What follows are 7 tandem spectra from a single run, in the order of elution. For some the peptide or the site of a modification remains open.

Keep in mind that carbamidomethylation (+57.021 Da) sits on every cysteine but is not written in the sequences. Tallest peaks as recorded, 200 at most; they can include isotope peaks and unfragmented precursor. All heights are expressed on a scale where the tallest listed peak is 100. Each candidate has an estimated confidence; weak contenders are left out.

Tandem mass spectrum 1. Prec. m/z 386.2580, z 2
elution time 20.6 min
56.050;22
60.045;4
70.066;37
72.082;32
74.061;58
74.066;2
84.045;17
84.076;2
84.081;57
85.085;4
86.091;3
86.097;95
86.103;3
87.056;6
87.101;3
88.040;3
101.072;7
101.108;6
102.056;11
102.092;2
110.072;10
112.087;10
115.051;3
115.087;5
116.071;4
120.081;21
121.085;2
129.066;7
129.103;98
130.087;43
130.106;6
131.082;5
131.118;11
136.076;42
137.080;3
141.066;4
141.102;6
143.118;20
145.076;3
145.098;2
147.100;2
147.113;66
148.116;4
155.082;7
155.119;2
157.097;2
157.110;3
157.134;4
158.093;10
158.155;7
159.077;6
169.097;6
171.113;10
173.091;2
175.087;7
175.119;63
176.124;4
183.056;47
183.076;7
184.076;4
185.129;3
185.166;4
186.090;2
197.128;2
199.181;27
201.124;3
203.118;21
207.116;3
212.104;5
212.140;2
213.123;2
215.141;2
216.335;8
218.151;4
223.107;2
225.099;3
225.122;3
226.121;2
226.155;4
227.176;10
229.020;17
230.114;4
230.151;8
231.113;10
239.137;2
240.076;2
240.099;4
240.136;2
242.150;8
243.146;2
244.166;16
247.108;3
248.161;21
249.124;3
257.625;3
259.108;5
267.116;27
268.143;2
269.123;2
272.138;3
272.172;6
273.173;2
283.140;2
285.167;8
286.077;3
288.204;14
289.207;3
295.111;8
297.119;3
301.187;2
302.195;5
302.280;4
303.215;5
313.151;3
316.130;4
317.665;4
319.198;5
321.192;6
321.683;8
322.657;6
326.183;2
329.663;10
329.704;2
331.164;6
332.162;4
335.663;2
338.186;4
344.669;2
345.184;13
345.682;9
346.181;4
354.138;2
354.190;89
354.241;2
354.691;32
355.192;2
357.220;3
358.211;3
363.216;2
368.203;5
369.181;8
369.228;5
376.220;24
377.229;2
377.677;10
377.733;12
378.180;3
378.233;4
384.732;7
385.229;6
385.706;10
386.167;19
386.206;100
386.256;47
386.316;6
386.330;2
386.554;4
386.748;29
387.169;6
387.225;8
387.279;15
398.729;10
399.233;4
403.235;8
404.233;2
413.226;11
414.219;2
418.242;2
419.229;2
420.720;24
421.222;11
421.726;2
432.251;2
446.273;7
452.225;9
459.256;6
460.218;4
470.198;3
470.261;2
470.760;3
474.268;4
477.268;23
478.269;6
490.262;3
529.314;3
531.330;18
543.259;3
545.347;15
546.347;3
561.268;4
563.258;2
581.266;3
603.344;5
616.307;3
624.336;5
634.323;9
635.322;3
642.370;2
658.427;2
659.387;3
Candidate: unidentified

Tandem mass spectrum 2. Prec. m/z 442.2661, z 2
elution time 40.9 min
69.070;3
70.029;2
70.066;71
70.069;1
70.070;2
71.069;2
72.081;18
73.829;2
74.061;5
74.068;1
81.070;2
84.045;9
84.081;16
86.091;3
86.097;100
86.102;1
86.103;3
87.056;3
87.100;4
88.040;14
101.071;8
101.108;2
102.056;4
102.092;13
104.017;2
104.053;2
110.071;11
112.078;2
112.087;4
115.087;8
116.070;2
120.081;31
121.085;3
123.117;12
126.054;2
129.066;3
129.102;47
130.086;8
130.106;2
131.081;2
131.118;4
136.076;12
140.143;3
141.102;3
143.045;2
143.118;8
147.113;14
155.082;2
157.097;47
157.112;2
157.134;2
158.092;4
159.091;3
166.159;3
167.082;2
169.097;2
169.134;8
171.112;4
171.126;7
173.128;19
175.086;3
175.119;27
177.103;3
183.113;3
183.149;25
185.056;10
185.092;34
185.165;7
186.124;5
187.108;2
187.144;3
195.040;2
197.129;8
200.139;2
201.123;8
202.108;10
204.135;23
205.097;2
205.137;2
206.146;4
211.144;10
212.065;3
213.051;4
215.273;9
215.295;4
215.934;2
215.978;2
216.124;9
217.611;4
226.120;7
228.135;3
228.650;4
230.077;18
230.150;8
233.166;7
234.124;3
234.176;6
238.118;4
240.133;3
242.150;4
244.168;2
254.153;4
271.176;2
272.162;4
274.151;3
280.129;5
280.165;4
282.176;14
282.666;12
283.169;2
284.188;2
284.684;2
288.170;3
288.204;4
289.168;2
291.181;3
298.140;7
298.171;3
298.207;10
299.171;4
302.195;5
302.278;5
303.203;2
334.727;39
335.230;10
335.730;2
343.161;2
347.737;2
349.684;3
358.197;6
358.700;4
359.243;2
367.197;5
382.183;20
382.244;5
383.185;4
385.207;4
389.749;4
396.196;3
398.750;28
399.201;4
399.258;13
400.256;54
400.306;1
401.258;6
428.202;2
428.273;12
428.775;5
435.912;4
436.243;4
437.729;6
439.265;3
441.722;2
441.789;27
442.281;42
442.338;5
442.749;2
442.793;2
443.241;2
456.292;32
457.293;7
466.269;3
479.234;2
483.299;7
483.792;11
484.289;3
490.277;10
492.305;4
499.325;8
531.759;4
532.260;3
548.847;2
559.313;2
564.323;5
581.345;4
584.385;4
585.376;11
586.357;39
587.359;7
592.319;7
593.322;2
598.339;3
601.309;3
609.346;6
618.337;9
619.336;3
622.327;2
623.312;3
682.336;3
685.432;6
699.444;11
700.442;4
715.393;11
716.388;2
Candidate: SPISVPVGK
Probability correct: 90%
PTMs: none | Calculated monoisotopic mass: 882.5175 Da
Fragment annotation: 147.11 is y1, 204.14 is y2, 303.20 is y3, 400.26 is y4, 499.33 is y5, 586.36 is y6, 699.44 is y7, 398.75 is y8²⁺, 185.09 is b2, 385.21 is b4, 129.10 is y1-H2O, 130.09 is y1-NH3, 186.12 is y2-H2O, 187.11 is y2-NH3, 382.24 is y4-H2O, 389.75 is y8-H2O²⁺, 167.08 is b2-H2O, 280.17 is b3-H2O, 367.20 is b4-H2O, 466.27 is b5-H2O, 157.10 is a2, 254.15 is int. PVG, 70.07 is immonium P, 72.08 is immonium V, 84.08 is immonium K-NH3, 86.10 is immonium L/I, 101.11 is immonium K, 71.07 is immonium P M+1, 130.11 is y1-H2O M+1, 205.14 is y2 M+1, 401.26 is y4 M+1, 587.36 is y6 M+1, 700.44 is y7 M+1

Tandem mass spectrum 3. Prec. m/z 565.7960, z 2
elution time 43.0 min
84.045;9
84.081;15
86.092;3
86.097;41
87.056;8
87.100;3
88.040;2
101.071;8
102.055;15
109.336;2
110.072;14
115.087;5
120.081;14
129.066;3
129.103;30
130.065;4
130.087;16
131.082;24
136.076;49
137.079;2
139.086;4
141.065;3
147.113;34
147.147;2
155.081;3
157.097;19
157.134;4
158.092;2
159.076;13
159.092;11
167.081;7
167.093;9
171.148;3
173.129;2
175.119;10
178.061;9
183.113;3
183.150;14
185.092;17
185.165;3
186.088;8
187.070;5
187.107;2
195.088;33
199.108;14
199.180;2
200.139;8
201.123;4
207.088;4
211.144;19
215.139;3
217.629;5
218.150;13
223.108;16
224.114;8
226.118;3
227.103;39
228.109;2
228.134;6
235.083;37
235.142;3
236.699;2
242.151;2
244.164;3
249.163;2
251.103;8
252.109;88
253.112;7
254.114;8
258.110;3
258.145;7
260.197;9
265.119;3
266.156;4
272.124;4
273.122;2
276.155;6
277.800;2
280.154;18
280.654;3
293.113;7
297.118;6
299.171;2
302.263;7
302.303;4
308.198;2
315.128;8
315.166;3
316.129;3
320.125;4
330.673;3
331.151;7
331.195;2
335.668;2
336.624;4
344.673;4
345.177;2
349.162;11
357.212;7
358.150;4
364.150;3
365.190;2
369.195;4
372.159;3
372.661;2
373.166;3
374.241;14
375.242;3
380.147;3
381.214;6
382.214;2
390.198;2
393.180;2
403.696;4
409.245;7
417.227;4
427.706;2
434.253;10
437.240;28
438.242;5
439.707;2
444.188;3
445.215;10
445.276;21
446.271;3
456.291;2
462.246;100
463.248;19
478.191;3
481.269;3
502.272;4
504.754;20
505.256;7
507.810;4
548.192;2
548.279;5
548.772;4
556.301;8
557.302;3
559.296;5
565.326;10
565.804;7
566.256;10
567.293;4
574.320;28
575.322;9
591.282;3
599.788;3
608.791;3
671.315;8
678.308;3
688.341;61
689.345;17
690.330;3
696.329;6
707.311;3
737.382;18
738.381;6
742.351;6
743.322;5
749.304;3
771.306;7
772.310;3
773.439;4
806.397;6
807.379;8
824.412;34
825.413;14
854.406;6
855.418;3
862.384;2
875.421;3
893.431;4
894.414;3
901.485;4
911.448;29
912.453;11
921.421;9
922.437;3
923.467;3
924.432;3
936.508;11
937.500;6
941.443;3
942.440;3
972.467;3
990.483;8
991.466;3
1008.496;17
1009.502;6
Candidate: GHYDVLGIEK
Probability correct: 55%
Fragment annotation: 147.11 is y1, 276.16 is y2, 773.44 is y7, 936.51 is y8, 195.09 is b2, 358.15 is b3, 742.35 is b7, 129.10 is y1-H2O, 130.09 is y1-NH3, 258.15 is y2-H2O, 167.09 is a2, 84.05 is immonium E-H2O, 84.08 is immonium K-NH3, 86.10 is immonium L/I, 88.04 is immonium D, 102.06 is immonium E, 110.07 is immonium H, 136.08 is immonium Y, 87.10 is immonium L/I M+1, 137.08 is immonium Y M+1
Probable co-eluting peptide: NHPLPEPSSYEANLK (3+, m/z 565.95): 252.11 is b2, 260.20 is y2, 349.16 is b3, 374.24 is y3, 445.28 is y4, 462.25 is b4, 559.30 is b5, 574.32 is y5, 688.34 is b6, 737.38 is y6, 824.41 is y7, 911.45 is y8, 1008.50 is y9

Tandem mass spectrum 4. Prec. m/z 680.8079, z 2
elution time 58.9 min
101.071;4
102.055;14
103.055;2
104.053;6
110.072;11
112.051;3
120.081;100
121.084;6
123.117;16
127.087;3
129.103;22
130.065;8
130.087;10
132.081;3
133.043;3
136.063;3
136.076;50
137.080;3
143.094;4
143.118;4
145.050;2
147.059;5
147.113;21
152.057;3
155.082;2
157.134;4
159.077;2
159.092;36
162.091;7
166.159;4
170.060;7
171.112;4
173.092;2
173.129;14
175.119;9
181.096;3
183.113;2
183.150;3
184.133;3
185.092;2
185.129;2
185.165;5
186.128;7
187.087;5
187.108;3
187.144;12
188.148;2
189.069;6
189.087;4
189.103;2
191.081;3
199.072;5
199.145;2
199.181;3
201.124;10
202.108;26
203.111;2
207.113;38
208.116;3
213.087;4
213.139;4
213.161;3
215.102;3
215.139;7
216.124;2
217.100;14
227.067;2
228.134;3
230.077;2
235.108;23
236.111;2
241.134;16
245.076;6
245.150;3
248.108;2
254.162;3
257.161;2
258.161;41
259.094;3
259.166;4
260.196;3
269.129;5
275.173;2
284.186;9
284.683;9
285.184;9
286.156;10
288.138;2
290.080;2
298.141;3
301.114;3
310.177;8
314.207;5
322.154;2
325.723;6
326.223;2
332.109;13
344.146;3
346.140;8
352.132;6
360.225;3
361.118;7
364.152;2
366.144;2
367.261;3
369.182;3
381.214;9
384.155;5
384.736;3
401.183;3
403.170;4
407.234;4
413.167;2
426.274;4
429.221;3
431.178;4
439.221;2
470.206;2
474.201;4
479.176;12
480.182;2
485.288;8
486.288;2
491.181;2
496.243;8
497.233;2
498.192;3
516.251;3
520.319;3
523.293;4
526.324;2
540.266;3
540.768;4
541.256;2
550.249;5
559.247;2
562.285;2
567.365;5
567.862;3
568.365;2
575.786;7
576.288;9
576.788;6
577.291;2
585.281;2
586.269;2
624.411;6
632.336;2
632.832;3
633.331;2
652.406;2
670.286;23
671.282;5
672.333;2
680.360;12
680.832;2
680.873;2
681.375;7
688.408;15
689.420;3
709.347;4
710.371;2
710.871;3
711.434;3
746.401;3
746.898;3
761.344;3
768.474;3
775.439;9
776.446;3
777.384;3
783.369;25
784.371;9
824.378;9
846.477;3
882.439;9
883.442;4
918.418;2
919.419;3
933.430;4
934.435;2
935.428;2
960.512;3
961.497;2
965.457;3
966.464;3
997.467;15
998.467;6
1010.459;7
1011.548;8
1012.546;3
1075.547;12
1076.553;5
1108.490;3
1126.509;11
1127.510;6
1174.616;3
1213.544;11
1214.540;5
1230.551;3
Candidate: no reliable match
Seems to contain ions of: MGYWDADYNVK (2+, m/z 681.29): 147.11 is y1, 189.07 is b2, 352.13 is b3, 360.23 is y3, 709.35 is y6, 824.38 is y7, 1010.46 is y8

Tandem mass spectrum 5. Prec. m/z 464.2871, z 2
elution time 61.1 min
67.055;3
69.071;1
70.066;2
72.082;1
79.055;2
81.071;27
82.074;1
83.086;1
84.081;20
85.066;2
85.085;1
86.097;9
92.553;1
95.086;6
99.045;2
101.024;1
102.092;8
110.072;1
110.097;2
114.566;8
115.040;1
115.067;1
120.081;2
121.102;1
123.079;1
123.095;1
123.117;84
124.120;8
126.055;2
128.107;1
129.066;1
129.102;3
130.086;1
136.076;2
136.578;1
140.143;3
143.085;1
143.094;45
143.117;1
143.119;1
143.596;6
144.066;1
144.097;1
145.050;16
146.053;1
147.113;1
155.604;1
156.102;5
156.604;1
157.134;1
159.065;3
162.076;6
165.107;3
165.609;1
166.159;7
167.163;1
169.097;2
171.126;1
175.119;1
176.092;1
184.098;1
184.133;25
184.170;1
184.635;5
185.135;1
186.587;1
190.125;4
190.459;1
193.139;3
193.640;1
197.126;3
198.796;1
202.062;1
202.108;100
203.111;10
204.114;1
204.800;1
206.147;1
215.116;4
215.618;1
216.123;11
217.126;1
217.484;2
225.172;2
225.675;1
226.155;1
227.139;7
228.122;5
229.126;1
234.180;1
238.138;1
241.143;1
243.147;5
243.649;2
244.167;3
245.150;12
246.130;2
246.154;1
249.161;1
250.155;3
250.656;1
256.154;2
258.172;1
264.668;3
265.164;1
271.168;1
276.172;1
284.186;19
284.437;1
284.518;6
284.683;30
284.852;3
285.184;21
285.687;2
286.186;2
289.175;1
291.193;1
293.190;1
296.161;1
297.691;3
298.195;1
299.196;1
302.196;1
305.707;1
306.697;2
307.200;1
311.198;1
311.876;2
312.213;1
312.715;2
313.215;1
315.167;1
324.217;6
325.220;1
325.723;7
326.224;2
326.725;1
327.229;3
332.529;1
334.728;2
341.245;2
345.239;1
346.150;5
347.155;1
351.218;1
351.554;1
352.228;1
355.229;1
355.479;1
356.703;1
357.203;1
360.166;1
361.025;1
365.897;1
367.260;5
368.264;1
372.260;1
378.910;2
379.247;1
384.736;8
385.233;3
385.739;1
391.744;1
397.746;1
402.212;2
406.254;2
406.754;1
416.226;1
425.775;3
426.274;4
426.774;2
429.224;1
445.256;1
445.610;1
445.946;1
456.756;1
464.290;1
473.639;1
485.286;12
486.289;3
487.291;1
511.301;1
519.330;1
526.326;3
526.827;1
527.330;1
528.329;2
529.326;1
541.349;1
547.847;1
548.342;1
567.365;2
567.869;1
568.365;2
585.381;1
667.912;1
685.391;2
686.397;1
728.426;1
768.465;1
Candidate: not identified

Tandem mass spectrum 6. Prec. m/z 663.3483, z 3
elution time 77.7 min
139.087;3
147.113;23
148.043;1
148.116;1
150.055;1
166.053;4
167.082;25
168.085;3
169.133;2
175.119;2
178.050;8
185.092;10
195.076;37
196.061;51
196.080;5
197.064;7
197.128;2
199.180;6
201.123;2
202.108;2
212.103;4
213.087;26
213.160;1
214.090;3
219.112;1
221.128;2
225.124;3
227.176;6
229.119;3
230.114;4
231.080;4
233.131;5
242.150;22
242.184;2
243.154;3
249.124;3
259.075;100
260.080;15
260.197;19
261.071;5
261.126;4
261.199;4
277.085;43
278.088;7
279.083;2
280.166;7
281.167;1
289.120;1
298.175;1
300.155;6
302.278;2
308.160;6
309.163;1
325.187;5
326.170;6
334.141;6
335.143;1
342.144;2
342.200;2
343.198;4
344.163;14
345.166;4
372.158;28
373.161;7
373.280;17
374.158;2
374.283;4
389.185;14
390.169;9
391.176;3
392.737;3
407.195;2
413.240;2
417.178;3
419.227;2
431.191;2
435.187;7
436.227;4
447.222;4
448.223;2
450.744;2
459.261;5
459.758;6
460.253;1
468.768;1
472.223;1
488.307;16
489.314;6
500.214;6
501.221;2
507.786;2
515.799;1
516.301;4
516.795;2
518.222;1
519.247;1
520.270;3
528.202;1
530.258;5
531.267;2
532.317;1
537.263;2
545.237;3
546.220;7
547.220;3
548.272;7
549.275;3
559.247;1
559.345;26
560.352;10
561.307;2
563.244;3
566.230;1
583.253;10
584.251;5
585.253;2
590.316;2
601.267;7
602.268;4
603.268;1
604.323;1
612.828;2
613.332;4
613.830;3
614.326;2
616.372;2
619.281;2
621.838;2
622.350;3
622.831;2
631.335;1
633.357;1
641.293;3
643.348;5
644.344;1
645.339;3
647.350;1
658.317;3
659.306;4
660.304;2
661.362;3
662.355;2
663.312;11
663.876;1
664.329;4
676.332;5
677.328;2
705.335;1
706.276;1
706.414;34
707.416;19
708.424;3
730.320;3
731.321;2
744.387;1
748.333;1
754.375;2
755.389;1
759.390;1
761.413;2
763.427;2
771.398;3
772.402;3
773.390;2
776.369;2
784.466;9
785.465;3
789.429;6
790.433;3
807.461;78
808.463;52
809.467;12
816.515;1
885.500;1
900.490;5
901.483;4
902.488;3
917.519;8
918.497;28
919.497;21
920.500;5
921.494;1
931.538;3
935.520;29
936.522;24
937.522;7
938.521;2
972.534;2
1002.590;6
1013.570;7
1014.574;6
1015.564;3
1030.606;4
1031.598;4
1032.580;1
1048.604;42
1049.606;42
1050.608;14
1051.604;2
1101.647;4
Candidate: unassigned
Seems to contain ions of: EM(ox)LQTFADLLK (2+, m/z 662.84): 147.11 is y1, 260.20 is y2, 277.09 is b2, 373.28 is y3, 390.17 is b3, 488.31 is y4, 559.35 is y5, 706.41 is y6, 807.46 is y7, 935.52 is y8, 1048.60 is y9

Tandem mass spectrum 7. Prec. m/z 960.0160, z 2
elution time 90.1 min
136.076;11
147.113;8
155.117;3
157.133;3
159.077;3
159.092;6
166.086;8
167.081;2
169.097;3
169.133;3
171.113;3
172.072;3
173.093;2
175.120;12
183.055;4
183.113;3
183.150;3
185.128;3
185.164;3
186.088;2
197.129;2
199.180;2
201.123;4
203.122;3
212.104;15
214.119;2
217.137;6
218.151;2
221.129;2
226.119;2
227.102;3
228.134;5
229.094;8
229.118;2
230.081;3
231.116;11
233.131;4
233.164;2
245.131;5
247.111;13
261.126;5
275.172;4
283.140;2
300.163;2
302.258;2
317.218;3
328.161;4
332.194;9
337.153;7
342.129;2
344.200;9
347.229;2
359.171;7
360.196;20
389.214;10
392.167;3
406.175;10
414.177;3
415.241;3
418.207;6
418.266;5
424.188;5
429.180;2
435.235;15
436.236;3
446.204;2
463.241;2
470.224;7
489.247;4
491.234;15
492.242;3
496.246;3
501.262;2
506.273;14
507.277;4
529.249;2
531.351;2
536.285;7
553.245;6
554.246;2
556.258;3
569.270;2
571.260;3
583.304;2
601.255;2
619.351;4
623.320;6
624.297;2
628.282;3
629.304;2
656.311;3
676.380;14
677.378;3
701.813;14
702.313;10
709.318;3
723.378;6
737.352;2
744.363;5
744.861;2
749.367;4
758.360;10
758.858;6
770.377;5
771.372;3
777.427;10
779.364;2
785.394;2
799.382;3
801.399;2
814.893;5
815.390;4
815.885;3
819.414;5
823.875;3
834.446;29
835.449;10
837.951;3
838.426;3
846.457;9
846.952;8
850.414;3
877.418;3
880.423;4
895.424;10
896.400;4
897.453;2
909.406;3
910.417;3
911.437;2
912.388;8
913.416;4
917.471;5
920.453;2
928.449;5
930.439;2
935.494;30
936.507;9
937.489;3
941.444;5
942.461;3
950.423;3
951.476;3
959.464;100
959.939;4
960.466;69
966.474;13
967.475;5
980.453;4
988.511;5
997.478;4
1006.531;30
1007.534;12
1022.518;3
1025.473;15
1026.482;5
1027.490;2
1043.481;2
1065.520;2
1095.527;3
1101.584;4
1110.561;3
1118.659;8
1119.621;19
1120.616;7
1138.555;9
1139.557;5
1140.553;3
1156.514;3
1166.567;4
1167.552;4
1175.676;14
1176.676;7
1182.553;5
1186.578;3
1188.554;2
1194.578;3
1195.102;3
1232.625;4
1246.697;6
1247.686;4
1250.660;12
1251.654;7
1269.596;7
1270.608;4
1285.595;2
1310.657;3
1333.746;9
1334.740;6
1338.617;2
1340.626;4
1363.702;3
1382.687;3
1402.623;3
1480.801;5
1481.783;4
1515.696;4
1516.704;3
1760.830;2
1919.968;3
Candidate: LNPNFSAGPFELTIASIK
Probability correct: 90%
PTMs: none | Calculated monoisotopic mass: 1918.0200 Da
Fragment annotation: 147.11 is y1, 347.23 is y3, 418.27 is y4, 531.35 is y5, 1118.66 is y10, 1175.68 is y11, 1246.70 is y12, 1333.75 is y13, 1480.80 is y14, 846.46 is y16²⁺, 228.13 is b2, 744.36 is b7, 801.40 is b8, 837.95 is y16-NH3²⁺, 569.27 is b5-NH3, 656.31 is b6-NH3, 880.42 is b9-H2O, 846.95 is y16²⁺ M+1, 1176.68 is y11 M+1, 1334.74 is y13 M+1

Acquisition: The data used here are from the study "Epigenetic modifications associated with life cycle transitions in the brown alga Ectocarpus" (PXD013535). This sample is of Ectocarpus siliculosus origin. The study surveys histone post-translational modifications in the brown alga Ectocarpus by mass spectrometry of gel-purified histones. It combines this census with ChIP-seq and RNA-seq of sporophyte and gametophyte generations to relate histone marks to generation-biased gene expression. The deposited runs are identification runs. Proteolytic enzyme: trypsin. Fragmentation was carried out by HCD, with Q Exactive HF-X as the instrument.